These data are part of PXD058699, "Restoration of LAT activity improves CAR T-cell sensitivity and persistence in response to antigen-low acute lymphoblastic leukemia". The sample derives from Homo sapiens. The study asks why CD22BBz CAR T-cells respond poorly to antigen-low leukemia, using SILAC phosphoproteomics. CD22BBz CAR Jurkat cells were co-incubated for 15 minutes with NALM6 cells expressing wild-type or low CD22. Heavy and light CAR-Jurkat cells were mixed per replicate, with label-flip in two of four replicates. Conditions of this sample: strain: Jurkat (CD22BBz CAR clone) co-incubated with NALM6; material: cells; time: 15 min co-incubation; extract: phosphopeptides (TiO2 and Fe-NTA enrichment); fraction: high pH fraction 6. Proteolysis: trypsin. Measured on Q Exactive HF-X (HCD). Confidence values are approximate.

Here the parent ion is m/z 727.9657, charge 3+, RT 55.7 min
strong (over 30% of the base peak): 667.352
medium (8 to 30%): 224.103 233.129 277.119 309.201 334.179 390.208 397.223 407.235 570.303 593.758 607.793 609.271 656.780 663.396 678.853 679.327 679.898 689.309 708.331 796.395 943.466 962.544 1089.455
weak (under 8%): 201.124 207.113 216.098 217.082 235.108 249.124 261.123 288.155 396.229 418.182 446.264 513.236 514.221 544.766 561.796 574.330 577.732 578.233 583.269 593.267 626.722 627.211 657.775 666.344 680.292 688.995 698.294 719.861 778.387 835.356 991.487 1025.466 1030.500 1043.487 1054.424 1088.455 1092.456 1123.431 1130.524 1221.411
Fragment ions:
407.24 y3
570.30 y4
667.35 y5
334.18 y5++
796.40 y6
943.47 y7
1030.50 y8
446.26 b4
574.33 b5
390.21 y3-NH3
778.39 y6-H2O
1054.42 b9-H3PO4
1221.41 b10-H2O
Top candidate: K(+4)QNAQS(ph)S(ph)DESFEPYPER(+6) (prob. 90%)
Mods: a SILAC label on K1, phosphorylation on S6, phosphorylation on S7 and a heavy SILAC label on R17
Theoretical neutral mass: 2180.8698 Da
Error: +2.5 ppm
Intensity explained: 35%
Cleavages seen: 8 of 16
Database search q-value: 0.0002
Protein's organism: Homo sapiens
Order not shown by the fragments: K1-A4, S6-E9, P15-R17